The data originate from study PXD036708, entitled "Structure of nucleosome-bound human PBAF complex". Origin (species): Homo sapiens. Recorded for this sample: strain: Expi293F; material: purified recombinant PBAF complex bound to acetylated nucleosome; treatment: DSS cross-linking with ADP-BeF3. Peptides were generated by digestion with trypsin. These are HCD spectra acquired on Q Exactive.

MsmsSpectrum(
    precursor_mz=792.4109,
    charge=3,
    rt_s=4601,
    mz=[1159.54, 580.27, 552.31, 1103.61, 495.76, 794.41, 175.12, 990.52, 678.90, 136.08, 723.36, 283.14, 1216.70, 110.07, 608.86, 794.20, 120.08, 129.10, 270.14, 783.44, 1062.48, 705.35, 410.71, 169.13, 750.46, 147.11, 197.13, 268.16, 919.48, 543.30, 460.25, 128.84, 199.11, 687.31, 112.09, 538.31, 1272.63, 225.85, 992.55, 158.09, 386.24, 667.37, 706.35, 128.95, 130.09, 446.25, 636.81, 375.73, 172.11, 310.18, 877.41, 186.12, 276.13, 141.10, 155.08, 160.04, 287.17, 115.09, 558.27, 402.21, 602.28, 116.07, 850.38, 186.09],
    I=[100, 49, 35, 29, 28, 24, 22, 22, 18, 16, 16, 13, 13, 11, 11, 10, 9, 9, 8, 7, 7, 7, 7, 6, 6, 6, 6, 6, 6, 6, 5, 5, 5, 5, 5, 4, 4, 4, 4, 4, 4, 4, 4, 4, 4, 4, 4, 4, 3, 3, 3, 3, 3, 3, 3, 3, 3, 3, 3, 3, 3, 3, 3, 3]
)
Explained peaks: 120.08 -> F immonium, 129.10 -> y1-H2O, 130.09 -> y1-NH3, 136.08 -> Y immonium, 147.11 -> y1, 155.08 -> internal PG, 158.09 -> internal GQ-CO, 169.13 -> internal PV-CO, 186.09 -> internal GQ, 197.13 -> internal PV, 268.16 -> internal PVA, 270.14 -> b2-NH3, 276.13 -> internal QF, 283.14 -> internal PGQ, 287.17 -> b2, 310.18 -> y2, 386.24 -> b3, 410.71 -> b7 2+, 460.25 -> b8 2+, 495.76 -> b9 2+, 543.30 -> b10-H2O 2+, 552.31 -> b10 2+, 558.27 -> internal PGQFQ, 580.27 -> y9 2+, 602.28 -> y4, 636.81 -> y10 2+, 687.31 -> internal PGQFQE, 705.35 -> b6-H2O, 723.36 -> b6, 877.41 -> y6, 919.48 -> b8, 990.52 -> b9, 1062.48 -> y8, 1103.61 -> b10, 1159.54 -> y9
Top hit: TK[+57.0215]VSSYPVALIPGQFQEYYK 0.40; alternatively [+57.0215]-TKVSSYPVALIPGQFQEYYK 0.30
Precursor neutral mass: 2374.211 Da